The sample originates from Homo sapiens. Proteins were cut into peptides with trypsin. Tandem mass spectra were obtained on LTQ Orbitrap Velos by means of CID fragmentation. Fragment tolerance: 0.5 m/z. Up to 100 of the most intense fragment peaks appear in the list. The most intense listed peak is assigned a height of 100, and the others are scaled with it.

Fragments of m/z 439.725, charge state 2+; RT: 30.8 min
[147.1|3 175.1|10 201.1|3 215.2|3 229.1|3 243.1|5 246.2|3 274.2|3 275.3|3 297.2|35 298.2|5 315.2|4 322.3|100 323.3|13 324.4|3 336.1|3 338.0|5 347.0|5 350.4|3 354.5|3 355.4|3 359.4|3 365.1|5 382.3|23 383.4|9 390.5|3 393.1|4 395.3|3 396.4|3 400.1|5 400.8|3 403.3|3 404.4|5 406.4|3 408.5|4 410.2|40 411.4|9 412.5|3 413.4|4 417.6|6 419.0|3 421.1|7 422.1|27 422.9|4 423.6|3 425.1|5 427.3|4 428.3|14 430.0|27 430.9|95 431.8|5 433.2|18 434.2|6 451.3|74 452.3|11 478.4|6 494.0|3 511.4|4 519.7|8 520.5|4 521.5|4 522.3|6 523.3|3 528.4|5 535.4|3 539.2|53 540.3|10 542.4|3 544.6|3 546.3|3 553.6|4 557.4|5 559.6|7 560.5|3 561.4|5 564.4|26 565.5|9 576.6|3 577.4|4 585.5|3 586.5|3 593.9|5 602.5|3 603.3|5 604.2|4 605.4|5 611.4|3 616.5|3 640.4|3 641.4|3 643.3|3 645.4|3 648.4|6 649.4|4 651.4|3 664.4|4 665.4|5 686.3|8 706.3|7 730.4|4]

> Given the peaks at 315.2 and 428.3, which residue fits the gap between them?
Peak-to-peak difference 113.1; matches leucine or isoleucine (L/I), residue mass 113.1.

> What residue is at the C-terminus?
R = arginine.

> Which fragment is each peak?
y1 +R 175.1
y2 +F 322.3
y3 +E 451.3
y4 +I 564.4
y6++ +AQ 382.3
b3 +DAQ 315.2
b4 +I 428.3
b5 +E 557.4
y3-H2O 433.2
b3-H2O 297.2
b4-H2O 410.2
b5-H2O 539.2
b6-H2O 686.3
p-H2O++ 430.9
b4-H2O isotope 411.4
y3-H2O isotope 434.2
y3 isotope 452.3
y4 isotope 565.5

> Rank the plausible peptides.
DAQIEFR 0.99

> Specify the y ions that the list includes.
y1, y2, y3, y4 and y6.